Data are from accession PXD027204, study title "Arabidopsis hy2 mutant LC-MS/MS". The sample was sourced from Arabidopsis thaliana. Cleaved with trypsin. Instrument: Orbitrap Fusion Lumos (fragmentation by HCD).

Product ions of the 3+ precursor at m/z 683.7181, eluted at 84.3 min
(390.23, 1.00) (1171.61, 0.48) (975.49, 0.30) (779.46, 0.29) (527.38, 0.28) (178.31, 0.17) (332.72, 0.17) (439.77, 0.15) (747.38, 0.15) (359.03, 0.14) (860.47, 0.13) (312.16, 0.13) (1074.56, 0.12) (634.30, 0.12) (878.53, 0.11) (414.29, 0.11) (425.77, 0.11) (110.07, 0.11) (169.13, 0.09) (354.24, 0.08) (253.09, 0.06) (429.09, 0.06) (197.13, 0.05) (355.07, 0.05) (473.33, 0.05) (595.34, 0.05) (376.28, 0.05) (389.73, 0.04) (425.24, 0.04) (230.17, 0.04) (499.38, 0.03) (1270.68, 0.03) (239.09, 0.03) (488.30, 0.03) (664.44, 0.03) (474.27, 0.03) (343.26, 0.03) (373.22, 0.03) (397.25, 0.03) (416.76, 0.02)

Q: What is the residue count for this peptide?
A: 16 residues.

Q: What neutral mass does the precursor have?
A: M = (m/z − 1.00728) × 3 = 2048.132 Da.

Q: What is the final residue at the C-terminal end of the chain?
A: Arginine [R].

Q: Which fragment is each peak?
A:
| m/z | ion |
|---|---|
| 373.22 | y3 +PTR |
| 474.27 | y4 +T |
| 634.30 | y5 +C[Carbamidomethyl] |
| 747.38 | y6 +I |
| 860.47 | y7 +I |
| 975.49 | y8 +D |
| 1074.56 | y9 +V |
| 1171.61 | y10 +P |
| 1270.68 | y11 +V |
| 343.26 | b1 +[TMT6plex]-L |
| 414.29 | b2 +A |
| 527.38 | b3 +I |
| 664.44 | b4 +H |
| 332.72 | b4(2+) |
| 779.46 | b5 +D |
| 390.23 | b5(2+) |
| 878.53 | b6 +V |
| 439.77 | b6(2+) |
| 488.30 | b7(2+) +P |
| 595.34 | b9(2+) +VD |
| 499.38 | a3 |
| 169.13 | VP-CO internal |
| 197.13 | VP internal |
| 253.09 | HD internal |
| 312.16 | DVP internal |
| 425.24 | PVDI internal |
| 110.07 | Imm-H |
| 230.17 | tag ion |

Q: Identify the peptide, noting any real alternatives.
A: {"[TMT6plex]-LAIHDVPVDIIC[Carbamidomethyl]TPTR": "99%"}

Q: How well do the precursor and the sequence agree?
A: Using the theoretical m/z of 683.7170, one obtains an error of +1.6 ppm.